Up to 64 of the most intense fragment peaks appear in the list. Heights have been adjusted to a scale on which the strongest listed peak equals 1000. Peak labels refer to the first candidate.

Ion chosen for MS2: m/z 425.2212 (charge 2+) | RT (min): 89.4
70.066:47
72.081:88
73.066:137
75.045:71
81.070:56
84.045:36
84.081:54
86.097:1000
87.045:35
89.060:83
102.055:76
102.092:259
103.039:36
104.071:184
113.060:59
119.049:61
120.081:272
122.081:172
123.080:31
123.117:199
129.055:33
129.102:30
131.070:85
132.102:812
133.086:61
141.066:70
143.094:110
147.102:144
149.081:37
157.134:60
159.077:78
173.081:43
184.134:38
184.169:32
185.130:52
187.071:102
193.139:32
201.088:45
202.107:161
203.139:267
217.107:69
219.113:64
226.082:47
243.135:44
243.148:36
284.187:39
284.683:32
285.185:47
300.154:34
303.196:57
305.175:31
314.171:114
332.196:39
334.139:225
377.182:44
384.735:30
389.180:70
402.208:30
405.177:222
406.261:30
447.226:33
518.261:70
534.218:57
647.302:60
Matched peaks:
Imm-L/I	86.097
y1	132.102
Imm-F	120.081
y2	203.139
b3	334.139
b4	405.177
y3-H2O	314.171
b2	187.071
a2	159.077
Imm-E	102.055
b5	518.261
internal FA	219.113
b6	647.302
y2-H2O	185.130
internal EA	201.088
internal IE	243.135
a4	377.182
internal FAI	332.196
Imm-E-H2O	84.045
internal DFAI	447.226
Ranked matches:
1. ADFAIEAL [0.65]
2. ADFALEAL [0.30]
Measured neutral mass: 848.428 Da

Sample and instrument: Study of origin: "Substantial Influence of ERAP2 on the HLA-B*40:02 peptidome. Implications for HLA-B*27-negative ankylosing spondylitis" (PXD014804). Origin (species): Homo sapiens. Experimental condition: strain: HMy2.C1R transfected with HLA-B*40:02; material: B lymphoblastoid cells; extract: HLA class I-bound peptides (W6/32 immunoaffinity, acid elution). These are peptides measured without any protease digest. The spectra come from Q Exactive, and fragmentation was by HCD.